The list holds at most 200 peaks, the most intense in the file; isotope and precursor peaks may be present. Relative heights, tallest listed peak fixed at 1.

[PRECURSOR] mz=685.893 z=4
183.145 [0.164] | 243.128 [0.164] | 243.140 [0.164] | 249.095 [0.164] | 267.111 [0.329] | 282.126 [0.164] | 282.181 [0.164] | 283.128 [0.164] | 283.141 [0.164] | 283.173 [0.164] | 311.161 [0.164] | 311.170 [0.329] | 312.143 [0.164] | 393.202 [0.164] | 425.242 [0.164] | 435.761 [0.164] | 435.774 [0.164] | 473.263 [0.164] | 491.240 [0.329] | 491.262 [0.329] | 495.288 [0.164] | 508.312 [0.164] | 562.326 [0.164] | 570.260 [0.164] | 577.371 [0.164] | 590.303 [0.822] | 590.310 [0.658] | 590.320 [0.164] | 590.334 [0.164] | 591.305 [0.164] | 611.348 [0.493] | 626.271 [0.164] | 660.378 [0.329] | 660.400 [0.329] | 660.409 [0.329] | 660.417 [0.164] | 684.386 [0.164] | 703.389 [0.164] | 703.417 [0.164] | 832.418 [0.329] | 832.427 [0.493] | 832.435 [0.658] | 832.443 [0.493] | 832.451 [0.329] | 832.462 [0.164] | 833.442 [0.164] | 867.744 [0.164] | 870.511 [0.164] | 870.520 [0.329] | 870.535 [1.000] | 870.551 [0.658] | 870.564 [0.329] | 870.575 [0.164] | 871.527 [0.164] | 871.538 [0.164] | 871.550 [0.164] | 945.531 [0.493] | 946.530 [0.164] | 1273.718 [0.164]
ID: HAPNAVLEIITNPVNSTVPIAVETLK (90%)
Modifications: none | Explained intensity: 33% | Bond coverage: 8 of 25 | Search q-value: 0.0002 | Protein match: malate dehydrogenase (MDH2, P93106) | Protein's organism: Chlamydomonas reinhardtii | Precursor neutral mass: 2739.543 Da | Stretches of unproven order: H1-A5, I10-N12, P13-V18, P19-I20, A21-K26
Annotated peaks: 870.535 y8; 590.303 b6; 832.435 b8; 611.348 internal-PIAVET; 945.531 b9; 491.240 b5; 660.400 y6; 282.181 internal-PIA; 283.141 internal-APN; 435.774 y8²⁺; 473.263 b9²⁺; 703.389 b7; 946.530 b9 13C; 1273.718 b12

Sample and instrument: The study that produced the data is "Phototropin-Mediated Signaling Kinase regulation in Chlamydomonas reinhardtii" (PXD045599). Derived from Chlamydomonas reinhardtii. Cleavage enzyme: trypsin. Measurements were performed with TripleTOF 5600 as the instrument.